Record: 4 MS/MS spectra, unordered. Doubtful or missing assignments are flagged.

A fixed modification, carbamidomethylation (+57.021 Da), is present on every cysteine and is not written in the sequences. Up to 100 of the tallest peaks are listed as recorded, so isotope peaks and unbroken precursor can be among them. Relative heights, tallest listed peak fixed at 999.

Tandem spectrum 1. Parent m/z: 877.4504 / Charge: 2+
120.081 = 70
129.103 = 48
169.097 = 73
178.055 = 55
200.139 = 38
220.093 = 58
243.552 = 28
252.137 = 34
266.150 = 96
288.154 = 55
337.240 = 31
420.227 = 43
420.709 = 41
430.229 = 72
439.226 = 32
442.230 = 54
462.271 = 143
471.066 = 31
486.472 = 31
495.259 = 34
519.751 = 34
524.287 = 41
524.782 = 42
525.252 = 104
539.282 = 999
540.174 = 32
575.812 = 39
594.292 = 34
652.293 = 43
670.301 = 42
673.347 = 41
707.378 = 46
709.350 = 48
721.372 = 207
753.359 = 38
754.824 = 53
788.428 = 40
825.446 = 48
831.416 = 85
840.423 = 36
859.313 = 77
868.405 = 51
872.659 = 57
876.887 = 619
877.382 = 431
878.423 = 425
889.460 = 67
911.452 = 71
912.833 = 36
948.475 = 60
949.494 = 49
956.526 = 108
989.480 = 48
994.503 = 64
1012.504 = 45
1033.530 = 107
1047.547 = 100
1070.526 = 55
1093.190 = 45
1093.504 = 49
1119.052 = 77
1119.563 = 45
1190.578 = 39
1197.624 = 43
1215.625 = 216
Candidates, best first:
1. GAMPPAPVPAGTPAPPGPAT: strong
Mods: none; Order not fixed by the main ion series: G1-A6, P7-V8, P9-A10, G11-T12, P13-A14, P16-G17, P18-T20
Labelled peaks: 288.154: y3, 442.230: y5, 539.282: y6, 707.378: y8, 1033.530: y12, 525.252: b6, 721.372: b8, 889.460: b10, 1047.547: b12, 1215.625: b14, 1197.624: b14-H2O, 169.097: internal PA, 252.137: internal PPG, 266.150: internal PPA, 420.227: internal PAPPG, 462.271: internal PPAPV, 495.259: internal PAGTPA

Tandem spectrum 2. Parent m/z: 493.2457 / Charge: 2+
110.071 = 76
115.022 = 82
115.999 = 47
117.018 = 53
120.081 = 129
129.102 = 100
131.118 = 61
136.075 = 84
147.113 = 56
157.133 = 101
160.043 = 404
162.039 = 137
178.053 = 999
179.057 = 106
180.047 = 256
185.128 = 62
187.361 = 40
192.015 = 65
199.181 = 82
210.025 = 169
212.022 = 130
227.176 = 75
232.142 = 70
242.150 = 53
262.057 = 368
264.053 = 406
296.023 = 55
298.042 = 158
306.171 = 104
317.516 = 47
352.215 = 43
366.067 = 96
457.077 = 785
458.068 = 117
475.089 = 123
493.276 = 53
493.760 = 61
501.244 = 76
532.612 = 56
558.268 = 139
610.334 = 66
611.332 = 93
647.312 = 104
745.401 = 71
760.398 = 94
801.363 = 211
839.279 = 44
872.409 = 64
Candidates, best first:
1. IAGWGPGDGR: strong
Mods: none; Order not fixed by the main ion series: P6-D8, G9-R10
Labelled peaks: 232.142: y2, 501.244: y5, 558.268: y6, 801.363: y8, 872.409: y9, 185.128: b2, 242.150: b3, 157.133: a2

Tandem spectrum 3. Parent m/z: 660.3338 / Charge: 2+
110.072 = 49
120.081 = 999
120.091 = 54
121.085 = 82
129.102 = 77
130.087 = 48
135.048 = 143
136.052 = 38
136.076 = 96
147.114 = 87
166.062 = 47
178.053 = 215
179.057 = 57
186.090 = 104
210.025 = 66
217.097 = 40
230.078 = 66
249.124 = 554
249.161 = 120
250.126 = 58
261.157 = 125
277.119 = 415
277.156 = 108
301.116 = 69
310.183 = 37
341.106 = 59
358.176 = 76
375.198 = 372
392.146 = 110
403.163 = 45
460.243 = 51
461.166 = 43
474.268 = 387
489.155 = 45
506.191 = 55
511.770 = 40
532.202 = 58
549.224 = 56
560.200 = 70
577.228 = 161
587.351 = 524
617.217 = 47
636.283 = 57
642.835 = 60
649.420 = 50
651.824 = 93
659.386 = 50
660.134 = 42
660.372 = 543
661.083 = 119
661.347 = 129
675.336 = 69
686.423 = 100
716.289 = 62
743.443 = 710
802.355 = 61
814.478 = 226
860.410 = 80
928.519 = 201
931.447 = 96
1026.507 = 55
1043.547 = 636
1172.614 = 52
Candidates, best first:
1. FEDNAGVIVNNK: very strong
Mods: none; Order not fixed by the main ion series: none
Labelled peaks: 147.114: y1, 261.157: y2, 375.198: y3, 474.268: y4, 587.351: y5, 686.423: y6, 743.443: y7, 814.478: y8, 928.519: y9, 1043.547: y10, 1172.614: y11, 277.119: b2, 392.146: b3, 506.191: b4, 577.228: b5, 129.102: y1-H2O, 130.087: y1-NH3, 358.176: y3-NH3, 1026.507: y10-NH3, 489.155: b4-NH3, 560.200: b5-NH3, 617.217: b6-NH3, 716.289: b7-NH3, 249.124: a2, 651.824: prec-NH3 2+, 230.078: internal DN, 301.116: internal DNA, 120.081: Imm-F, 121.085: Imm-F isotope, 250.126: a2 isotope

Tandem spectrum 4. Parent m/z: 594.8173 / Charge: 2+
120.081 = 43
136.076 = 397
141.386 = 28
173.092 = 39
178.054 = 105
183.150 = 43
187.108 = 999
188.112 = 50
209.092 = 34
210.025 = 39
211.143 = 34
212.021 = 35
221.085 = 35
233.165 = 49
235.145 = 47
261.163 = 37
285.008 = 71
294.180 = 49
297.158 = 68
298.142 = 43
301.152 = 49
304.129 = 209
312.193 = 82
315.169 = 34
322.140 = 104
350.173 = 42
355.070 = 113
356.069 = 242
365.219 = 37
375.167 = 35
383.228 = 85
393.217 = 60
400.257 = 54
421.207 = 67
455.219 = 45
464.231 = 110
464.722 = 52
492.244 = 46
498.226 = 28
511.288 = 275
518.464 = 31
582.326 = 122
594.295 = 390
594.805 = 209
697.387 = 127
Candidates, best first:
1. ASYVAPLTAQPA: moderate
Labelled peaks: 187.108: y2, 315.169: y3, 697.387: y7, 322.140: b3, 421.207: b4, 492.244: b5, 297.158: y3-H2O, 298.142: y3-NH3, 582.326: y6-H2O, 304.129: b3-H2O, 173.092: internal TA, 183.150: internal PL-CO, 211.143: internal PL, 294.180: internal PLT-H2O, 301.152: internal TAQ, 312.193: internal PLT, 350.173: internal SYV, 383.228: internal APLT, 511.288: internal PLTAQ, 136.076: Imm-Y, 188.112: y2 isotope

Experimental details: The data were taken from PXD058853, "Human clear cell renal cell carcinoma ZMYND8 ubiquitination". The sample is from Homo sapiens. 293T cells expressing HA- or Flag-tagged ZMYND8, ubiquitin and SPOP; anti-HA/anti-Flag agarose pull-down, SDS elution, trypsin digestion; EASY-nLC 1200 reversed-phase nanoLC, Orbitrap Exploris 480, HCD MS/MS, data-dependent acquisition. Peptides were produced with trypsin as the protease. Fragment m/z values are singly charged equivalents where a charge could be assigned, and as recorded otherwise.